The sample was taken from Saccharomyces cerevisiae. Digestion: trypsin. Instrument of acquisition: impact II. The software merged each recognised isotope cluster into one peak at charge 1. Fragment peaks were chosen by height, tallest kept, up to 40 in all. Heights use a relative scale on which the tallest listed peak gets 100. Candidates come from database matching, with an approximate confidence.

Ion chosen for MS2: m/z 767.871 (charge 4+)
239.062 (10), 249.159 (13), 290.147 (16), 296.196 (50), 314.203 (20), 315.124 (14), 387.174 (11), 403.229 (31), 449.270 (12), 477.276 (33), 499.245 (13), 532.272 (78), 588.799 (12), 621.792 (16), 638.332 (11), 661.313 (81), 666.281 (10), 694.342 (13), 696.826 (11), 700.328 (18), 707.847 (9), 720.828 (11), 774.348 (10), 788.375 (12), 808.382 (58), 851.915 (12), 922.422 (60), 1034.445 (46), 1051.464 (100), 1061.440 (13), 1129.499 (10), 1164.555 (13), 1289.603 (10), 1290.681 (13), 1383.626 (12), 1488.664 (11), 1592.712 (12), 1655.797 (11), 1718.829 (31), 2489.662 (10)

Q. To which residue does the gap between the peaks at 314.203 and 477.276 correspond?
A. Peak-to-peak difference 163.073; matches tyrosine (Y), residue mass 163.063.

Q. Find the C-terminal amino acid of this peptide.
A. Arginine (R)

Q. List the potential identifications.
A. VTLYLDDKNNINSNNWLENFEELDR
How sure: 0.99
Also possible: nothing close

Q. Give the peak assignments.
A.
  290.147 y2
  296.196 b3-H2O
  314.203 b3
  403.229 y3
  477.276 b4
  532.272 y4
  588.799 b10++
  661.313 y5
  808.382 y6
  922.422 y7
  1034.445 y8-NH3
  1051.464 y8
  1164.555 y9
  1718.829 b15